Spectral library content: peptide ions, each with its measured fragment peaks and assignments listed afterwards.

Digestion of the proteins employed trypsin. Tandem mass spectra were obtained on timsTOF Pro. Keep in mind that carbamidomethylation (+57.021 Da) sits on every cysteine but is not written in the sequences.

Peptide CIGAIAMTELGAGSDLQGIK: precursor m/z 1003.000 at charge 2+
246.123 21 a2+
314.116 8
331.136 21 b3+
382.202 7
385.154 7
402.173 46 b4+
424.255 13
427.265 6 y4-H2O+
444.220 8
445.273 14 y4+
470.242 10
473.214 8
487.266 19 a5+
489.257 8
515.258 80 b5+
517.250 9
558.299 9 a6+
576.197 6
586.294 50 b6+
588.283 12
617.254 6
626.328 19
673.372 5 y6+
687.344 9
691.333 6
717.332 23 b7+
719.336 15
727.375 6
731.331 8
760.408 16 y7+
802.415 6 y16++
817.432 48 y8+
818.367 10
818.389 31 b8+
819.425 6
821.926 6
838.923 7
858.433 6
866.442 12 y18++
888.464 36 y9+
904.918 6
911.451 6
929.408 12 b9-H2O+
945.491 100 y10+
947.423 50 b9+
993.988 18 prec-H2O++
994.494 55 prec-NH3++
1005.992 9
1008.533 11
1058.575 28 y11+
1060.507 36 b10+
1060.551 11
1061.494 7
1061.578 6
1062.515 11
1187.597 11
1187.620 14 y12+
1188.566 7 b12+
1246.334 6
1288.664 12 y13+
1289.658 14 y13+ iso1
1419.700 14 y14+
1490.739 12 y15+
1492.731 7
Estimated probability: 99%

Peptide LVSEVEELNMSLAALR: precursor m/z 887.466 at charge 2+
282.177 18 b3-H2O+
290.205 9
316.139 9
359.235 22 y3+
366.192 7
387.220 9
401.231 9
411.220 24 b4-H2O+
416.222 7
427.179 7
429.228 39 b4+
430.270 42 y4+
445.191 19 internal SEVE
465.264 6
487.196 14 internal EVEE
499.234 7
500.297 15
528.296 31 b5+
540.255 15
543.351 22 y5+
558.272 11
574.220 7
574.239 8
584.324 8
614.812 10 y11-H2O++
630.383 76 y6+
639.314 14
657.340 46 b6+
658.335 9
675.294 6
687.313 24
758.387 18 a7+
761.428 67 y7+
762.443 9
768.360 12 b7-H2O+
772.384 9 y14-H2O++
772.878 11 y14-NH3++
781.389 41 y14++
786.381 44 b7+
793.888 6
823.912 7
837.415 8
872.464 7
875.472 100 y8+
877.457 16
878.462 20 prec-H2O++
880.904 8
881.442 9 b8-H2O+
899.350 7
899.462 32 b8+
909.468 6
971.519 12 y9-NH3+
988.545 71 y9+
1013.498 19
1013.519 7 b9+
1117.580 35
1117.620 7 y10+
1119.580 9
1246.640 43 y11+
1247.592 9
1247.633 49 y11+ iso1
1326.643 13 b12-H2O+
1345.711 22 y12+
1564.789 7
Estimated probability: 99%

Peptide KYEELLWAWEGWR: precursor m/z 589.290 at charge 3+
230.129 6
293.109 8 internal YE
299.093 7
315.208 7
344.165 12 y2-NH3+
354.159 8
377.127 8
387.156 8
400.367 7
402.253 7
403.188 11 b3-H2O+
404.184 8 b3-NH3+
410.675 7
418.216 17 y3+
419.216 20
422.146 7
435.191 7
446.161 7
474.659 6
485.259 8 internal EELL
486.257 7
490.332 8
491.703 9
498.646 11
499.291 7
505.249 9
507.674 9
528.096 7
530.250 8
530.691 6
531.327 6
535.235 7 internal YEEL
547.254 43 y4+
550.251 7 b4+
553.854 8
559.356 8
579.315 7
610.275 7
636.331 13
640.196 7
647.380 7
649.330 7
659.286 13
662.230 7
663.314 9
663.334 11 b5+
671.333 7
694.354 22
715.423 10
715.436 7
733.334 100 y5+
769.418 7
776.414 46 b6+
777.266 7
800.234 8
804.368 79 y6+
807.378 11
808.431 9
886.400 11
904.457 16
912.284 11
962.493 7 b7+
990.440 8 y7+
1221.612 8
Estimated probability: 99%